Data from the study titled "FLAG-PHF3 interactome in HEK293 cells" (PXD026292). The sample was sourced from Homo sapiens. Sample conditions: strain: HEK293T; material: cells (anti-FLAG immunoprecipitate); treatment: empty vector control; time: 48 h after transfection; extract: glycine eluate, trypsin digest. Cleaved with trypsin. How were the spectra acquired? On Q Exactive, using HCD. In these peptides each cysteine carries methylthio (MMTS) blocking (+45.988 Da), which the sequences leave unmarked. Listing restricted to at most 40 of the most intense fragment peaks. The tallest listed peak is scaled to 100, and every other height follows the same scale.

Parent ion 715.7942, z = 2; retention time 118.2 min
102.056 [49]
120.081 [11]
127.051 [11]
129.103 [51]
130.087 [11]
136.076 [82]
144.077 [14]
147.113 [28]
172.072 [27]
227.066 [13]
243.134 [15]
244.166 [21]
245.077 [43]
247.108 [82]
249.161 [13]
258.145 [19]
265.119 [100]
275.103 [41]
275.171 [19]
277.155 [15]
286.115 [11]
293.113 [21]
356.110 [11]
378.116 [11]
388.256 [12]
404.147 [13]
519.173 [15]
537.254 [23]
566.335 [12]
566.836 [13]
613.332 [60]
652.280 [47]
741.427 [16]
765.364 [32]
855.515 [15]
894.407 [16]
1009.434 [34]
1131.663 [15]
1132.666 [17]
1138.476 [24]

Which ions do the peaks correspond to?
a2 = 265.119, Imm-Y = 136.076, y1-H2O = 129.103, a1 = 102.056, y5 = 652.280, internal ED = 245.077, b2-H2O = 275.103, y8 = 1009.434, y6 = 765.364, y1 = 147.113, y9 = 1138.476, y4 = 537.254, b2 = 293.113, y2 = 275.171, y2-NH3 = 258.145, y7 = 894.407, internal EI = 243.134, b4-H2O = 519.173, internal ED-H2O = 227.066, b3-H2O = 404.147, y3 = 388.256, y1-NH3 = 130.087, internal IDC = 378.116

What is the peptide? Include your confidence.
1) EYEDEIDCLQK (high, 99%)